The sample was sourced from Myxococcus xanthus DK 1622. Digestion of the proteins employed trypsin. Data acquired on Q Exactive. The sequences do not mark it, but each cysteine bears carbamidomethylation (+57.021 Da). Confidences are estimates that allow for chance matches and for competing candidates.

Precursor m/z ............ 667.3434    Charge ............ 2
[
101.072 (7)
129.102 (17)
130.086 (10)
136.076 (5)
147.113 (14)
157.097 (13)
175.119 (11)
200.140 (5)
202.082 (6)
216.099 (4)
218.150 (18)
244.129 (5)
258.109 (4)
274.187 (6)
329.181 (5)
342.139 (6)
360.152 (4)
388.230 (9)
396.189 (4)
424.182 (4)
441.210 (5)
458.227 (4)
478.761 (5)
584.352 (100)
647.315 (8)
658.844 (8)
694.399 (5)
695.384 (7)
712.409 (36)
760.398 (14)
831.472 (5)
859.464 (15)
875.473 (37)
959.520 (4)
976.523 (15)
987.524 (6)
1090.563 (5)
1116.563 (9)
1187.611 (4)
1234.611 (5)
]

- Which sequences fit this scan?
  VGSNTYQPVNVR
How sure: 0.90
Alternative assignments: nothing close

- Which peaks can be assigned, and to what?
  175.119 → y1
274.187 → y2
388.230 → y3
584.352 → y5
712.409 → y6
875.473 → y7
976.523 → y8
1090.563 → y9
1234.611 → y11
157.097 → b2
244.129 → b3
695.384 → y6-NH3
441.210 → b5-H2O
129.102 → a2
202.082 → int. SN
216.099 → int. NT
360.152 → int. GSNT
101.072 → immonium Q
136.076 → immonium Y
Probable co-eluting peptide: RYTPELVQEAK (2+, m/z 667.36): y1 147.113, y2 218.150, b5 647.315, b6 760.398, b7 859.464, b8 987.524, b9 1116.563, b10 1187.611